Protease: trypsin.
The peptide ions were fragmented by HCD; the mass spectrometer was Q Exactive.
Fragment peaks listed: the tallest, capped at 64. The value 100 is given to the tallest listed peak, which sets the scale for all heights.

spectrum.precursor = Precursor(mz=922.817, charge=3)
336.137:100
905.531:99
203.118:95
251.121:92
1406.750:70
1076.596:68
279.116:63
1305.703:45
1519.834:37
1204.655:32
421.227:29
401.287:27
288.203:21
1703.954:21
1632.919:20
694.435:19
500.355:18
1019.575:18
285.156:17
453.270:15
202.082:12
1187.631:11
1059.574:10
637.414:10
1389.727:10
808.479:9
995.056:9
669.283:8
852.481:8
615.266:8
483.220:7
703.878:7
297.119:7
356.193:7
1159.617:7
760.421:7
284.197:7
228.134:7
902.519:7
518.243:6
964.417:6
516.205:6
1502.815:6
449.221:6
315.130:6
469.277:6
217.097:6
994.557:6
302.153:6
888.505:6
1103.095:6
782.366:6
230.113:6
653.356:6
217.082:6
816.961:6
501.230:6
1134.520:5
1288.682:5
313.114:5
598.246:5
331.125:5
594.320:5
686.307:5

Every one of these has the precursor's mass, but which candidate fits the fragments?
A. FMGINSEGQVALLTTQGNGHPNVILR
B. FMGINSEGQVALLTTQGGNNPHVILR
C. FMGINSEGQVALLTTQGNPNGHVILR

The answer is FMGINSEGQVALLTTQGNPNGHVILR, option C.

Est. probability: 0.99
Identified fragments:
ion	m/z
internal-NS	202.082
internal-SE	217.082
internal-IN	228.134
internal-TQ	230.113
a2	251.121
b2	279.116
internal-VAL	284.197
internal-GIN	285.156
y2	288.203
internal-EGQ-H2O	297.119
internal-MGI	302.153
internal-NSE-H2O	313.114
internal-EGQ	315.130
internal-NSE	331.125
b3	336.137
internal-GQVA	356.193
y3	401.287
a4	421.227
b4	449.221
y8++	453.270
y4	500.355
y11-NH3++	594.320
y5	637.414
y12++	653.356
y6	694.435
y13++	703.878
y14++	760.421
y7	808.479
y15++	816.961
y16++	852.481
y8-NH3	888.505
y8	905.531
b9	964.417
y19++	994.557
y19++ isotope	995.056
y9	1019.575
y10-NH3	1059.574
y10	1076.596
b11	1134.520
y22++	1159.617
y11-NH3	1187.631
y11	1204.655
y12-NH3	1288.682
y12	1305.703
y13-NH3	1389.727
y13	1406.750
y14-NH3	1502.815
y14	1519.834
y15	1632.919
y16	1703.954